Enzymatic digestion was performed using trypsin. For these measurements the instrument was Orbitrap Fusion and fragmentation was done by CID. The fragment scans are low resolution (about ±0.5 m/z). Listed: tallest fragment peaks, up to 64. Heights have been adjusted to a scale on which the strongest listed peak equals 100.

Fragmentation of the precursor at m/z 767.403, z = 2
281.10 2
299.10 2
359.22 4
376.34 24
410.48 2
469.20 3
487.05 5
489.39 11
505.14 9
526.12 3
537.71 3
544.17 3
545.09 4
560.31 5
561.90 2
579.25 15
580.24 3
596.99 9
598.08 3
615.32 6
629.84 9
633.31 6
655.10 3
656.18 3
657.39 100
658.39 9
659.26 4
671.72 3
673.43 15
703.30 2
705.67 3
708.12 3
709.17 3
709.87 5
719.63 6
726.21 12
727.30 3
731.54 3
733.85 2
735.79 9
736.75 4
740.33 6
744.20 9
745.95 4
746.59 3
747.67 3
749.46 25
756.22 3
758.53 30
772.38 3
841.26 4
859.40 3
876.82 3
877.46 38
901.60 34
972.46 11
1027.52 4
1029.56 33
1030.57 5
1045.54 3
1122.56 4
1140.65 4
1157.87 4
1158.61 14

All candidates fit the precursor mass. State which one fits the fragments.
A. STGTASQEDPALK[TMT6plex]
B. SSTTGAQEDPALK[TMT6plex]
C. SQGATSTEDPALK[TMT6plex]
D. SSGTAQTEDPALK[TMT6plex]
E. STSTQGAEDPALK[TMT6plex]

E, which is STSTQGAEDPALK[TMT6plex]. The b and y ion matches total 13 for A, 15 for B, 11 for C, 10 for D and 19 for E.

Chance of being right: 0.99
Interpreted peaks: y1 376.34 | y2 489.39 | y3 560.31 | y4 657.39 | y5 772.38 | y6 901.60 | y7 972.46 | y8 1029.56 | y9(2+) 579.25 | y10(2+) 629.84 | y11(2+) 673.43 | b5 505.14 | b7 633.31 | b9 877.46 | b11 1045.54 | b12 1158.61 | b6-H2O 544.17 | b7-H2O 615.32 | b8-H2O 744.20 | b9-H2O 859.40 | b11-H2O 1027.52 | precursor-H2O(2+) 758.53 | y4 isotope 658.39 | y8 isotope 1030.57